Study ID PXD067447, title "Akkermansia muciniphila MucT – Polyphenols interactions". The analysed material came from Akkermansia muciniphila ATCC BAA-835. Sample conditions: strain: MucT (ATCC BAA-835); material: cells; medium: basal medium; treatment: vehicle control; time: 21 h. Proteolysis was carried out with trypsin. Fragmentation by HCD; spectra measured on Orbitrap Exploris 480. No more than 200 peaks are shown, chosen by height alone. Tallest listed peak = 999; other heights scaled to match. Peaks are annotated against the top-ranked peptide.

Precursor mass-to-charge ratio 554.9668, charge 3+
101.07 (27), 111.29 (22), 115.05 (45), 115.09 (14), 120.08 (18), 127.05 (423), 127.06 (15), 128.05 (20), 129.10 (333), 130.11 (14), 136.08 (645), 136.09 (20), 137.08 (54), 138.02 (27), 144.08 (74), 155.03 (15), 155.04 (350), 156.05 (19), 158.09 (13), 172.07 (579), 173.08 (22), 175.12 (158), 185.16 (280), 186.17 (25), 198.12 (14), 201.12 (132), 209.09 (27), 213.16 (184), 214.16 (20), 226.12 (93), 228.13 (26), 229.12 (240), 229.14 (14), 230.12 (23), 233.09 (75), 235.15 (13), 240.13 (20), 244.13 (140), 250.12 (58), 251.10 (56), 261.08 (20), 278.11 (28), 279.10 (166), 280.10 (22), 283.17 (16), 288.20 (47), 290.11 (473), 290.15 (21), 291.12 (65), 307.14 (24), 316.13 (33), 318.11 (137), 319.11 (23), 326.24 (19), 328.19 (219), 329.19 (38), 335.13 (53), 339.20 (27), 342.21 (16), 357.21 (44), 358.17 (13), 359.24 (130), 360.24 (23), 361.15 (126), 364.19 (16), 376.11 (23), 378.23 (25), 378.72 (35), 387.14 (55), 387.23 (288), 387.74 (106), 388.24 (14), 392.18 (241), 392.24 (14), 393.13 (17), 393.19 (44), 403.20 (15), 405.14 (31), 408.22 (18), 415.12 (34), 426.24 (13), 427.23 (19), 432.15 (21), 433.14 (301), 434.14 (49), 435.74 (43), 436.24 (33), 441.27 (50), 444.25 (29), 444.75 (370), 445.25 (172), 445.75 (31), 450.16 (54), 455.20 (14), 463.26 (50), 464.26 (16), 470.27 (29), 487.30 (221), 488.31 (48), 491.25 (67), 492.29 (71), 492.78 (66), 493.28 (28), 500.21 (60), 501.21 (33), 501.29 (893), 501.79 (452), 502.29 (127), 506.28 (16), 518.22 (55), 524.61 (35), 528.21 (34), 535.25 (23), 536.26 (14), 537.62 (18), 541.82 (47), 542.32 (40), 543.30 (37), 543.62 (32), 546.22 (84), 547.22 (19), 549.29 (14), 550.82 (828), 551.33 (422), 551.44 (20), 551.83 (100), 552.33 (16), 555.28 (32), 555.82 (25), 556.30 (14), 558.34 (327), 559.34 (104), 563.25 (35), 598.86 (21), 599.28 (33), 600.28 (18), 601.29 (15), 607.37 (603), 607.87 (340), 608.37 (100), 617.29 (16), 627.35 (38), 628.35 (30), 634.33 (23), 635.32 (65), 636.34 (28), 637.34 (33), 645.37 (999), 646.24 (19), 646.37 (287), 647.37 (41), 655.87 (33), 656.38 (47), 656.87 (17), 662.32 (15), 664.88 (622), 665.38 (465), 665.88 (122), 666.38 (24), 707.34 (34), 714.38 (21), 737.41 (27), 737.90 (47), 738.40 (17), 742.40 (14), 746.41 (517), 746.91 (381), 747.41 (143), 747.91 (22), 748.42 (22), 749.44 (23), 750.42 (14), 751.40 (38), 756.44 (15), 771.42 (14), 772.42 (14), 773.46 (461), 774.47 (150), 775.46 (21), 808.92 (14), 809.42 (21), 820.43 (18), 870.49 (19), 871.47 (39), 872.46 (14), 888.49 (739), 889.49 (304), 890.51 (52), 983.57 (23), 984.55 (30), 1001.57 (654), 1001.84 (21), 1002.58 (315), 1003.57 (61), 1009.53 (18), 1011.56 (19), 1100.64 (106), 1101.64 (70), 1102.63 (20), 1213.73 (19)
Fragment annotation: immonium Q = 101.07, immonium Y = 136.08, immonium Y M+1 = 137.08, a2 = 144.08, b2-NH3 = 155.04, b2-NH3 M+1 = 156.05, y1-NH3 = 158.09, b2 = 172.07, b2 M+1 = 173.08, y1 = 175.12, int(LV-CO) = 185.16, int(LV-CO) M+1 = 186.17, int(DL-CO) = 201.12, int(LV) = 213.16, int(LV) M+1 = 214.16, int(DL) = 229.12, int(DL) M+1 = 230.12, int(DK) = 244.13, int(NY-CO) = 250.12, int(YD-CO) = 251.10, int(NY) = 278.11, int(YD) = 279.10, int(YD) M+1 = 280.10, y2 = 288.20, a3 = 307.14, b3-NH3 = 318.11, b3-NH3 M+1 = 319.11, int(LVL) = 326.24, int(DLV) = 328.19, int(DLV) M+1 = 329.19, b3 = 335.13, y3-NH3 = 342.21, int(LDK) = 357.21, int(SAQA) = 358.17, y3 = 359.24, y3 M+1 = 360.24, y7-H2O++ = 378.23, y7-NH3++ = 378.72, y7++ = 387.23, y7++ M+1 = 387.74, y7++ M+2 = 388.24, int(YDL) = 392.18, b4-H2O = 432.15, b4-NH3 = 433.14, b4-NH3 M+1 = 434.14, y8-H2O++ = 435.74, y8-H2O++ M+1 = 436.24, int(DLVL) = 441.27, int(LDKS) = 444.25, y8++ = 444.75, y8++ M+1 = 445.25, y8++ M+2 = 445.75, b4 = 450.16, y4-NH3 = 470.27, y4 = 487.30, y4 M+1 = 488.31, int(YDLV) = 491.25, y9-H2O++ = 492.29, y9-H2O++ M+1 = 492.78, y9-H2O++ M+2 = 493.28, y9++ = 501.29, y9++ M+1 = 501.79, y9++ M+2 = 502.29, a5 = 535.25, a5 M+1 = 536.26, y10-H2O++ = 541.82, y10-H2O++ M+1 = 542.32, b5-NH3 = 546.22, b5-NH3 M+1 = 547.22, precursor-NH3+++ = 549.29, y10++ = 550.82, y10++ M+1 = 551.33, y10++ M+2 = 551.83, y10++ M+3 = 552.33, y5 = 558.34, y5 M+1 = 559.34, b5 = 563.25, y11++ = 607.37, y11++ M+1 = 607.87, y11++ M+2 = 608.37, y6-H2O = 627.35, y6-NH3 = 628.35, y6 = 645.37, y6 M+1 = 646.37, y6 M+2 = 647.37, y12-H2O++ = 655.87, y12-H2O++ M+1 = 656.38, b6 = 662.32, y12++ = 664.88, y12++ M+1 = 665.38, y12++ M+2 = 665.88, y12++ M+3 = 666.38, y13-H2O++ = 737.41, y13-NH3++ = 737.90, y13-NH3++ M+1 = 738.40, y13++ = 746.41, y13++ M+1 = 746.91, y13++ M+2 = 747.41, y13++ M+3 = 747.91, y7-NH3 = 756.44, y7 = 773.46, y7 M+1 = 774.47, y8-H2O = 870.49, y8-NH3 = 871.47, y8 = 888.49, y8 M+1 = 889.49, y9-H2O = 983.57, y9-NH3 = 984.55, y9 = 1001.57, y9 M+1 = 1002.58, y9 M+2 = 1003.57, y10 = 1100.64, y10 M+1 = 1101.64, y11 = 1213.73
Likeliest peptide: GNYDLVLDKSAQALR [confident]
Mods: none | Molecular formula: C72H119N21O24 | Explained intensity: 84% | Protein match: Outer membrane chaperone Skp (OmpH) (Amuc_0405, B2UND1) | Observed mass: 1661.879 Da | Order taken from the database: G1-N2